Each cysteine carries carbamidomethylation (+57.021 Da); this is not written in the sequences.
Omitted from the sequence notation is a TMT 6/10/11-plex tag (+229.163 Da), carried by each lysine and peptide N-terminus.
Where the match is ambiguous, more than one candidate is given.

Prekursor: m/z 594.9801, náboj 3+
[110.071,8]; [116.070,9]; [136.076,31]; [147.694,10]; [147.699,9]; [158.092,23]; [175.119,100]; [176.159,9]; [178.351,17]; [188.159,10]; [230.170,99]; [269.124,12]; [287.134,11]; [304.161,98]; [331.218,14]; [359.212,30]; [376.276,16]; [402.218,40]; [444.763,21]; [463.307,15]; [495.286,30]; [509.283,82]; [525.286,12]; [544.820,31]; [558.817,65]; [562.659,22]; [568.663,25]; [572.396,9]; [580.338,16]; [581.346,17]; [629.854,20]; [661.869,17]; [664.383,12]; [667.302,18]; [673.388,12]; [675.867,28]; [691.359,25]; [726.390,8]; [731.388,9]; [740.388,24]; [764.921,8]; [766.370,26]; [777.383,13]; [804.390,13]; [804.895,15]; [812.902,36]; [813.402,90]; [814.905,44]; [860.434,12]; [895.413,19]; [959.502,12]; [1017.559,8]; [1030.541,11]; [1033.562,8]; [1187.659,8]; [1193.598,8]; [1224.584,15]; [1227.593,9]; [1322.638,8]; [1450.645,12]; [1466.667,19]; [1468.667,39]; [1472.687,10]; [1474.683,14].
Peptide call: GDKEEVAYEER
ID confidence: very high, 99%
Elemental formula: C71[13C]8H125N17[15N]2O27; Mass error: -0.9 ppm; Matched intensity: 48%; Cleavages seen: 8 of 10; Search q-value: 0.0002; From protein: Heme-binding protein 1 (HEBP1, Q9NRV9); Order taken from the database: G1-D2, K3-E4
Peak identities: 175.119 = y1, 304.161 = y2, 667.302 = y5, 766.370 = y6, 895.413 = y7, 691.359 = y9²⁺, 402.218 = b2, 444.763 = b4²⁺, 1017.559 = b5, 509.283 = b5²⁺, 558.817 = b6²⁺, 1187.659 = b7, 675.867 = b8²⁺, 740.388 = b9²⁺, 158.092 = y1-NH3, 287.134 = y2-NH3, 731.388 = b9-H2O²⁺, 136.076 = imm Y, 230.170 = whole tag

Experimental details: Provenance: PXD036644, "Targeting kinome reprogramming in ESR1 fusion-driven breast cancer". Species in the dataset: Homo sapiens and Mus musculus. Sample details: material: patient-derived xenograft tumor; clinical group: ER-positive breast cancer; fraction: 05. The digestion used trypsin. MS2 spectra: HCD, acquired on LTQ Orbitrap.